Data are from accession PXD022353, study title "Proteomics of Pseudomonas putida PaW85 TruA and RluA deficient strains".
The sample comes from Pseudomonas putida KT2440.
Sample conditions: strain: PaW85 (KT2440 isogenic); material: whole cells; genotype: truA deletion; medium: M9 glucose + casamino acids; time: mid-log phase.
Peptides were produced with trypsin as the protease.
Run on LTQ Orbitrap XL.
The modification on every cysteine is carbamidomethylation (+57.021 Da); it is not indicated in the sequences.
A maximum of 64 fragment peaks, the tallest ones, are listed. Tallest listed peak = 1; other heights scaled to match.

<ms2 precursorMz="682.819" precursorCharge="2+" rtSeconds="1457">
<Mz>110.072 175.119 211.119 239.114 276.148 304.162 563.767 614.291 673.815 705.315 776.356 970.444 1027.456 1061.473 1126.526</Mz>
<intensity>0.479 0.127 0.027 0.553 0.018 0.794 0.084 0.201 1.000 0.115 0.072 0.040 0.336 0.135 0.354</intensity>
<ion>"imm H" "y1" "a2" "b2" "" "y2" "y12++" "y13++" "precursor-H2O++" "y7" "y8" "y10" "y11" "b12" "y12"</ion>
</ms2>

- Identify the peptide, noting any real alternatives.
  HTVGGHAASGADER, near certain

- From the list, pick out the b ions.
  b2 and b12.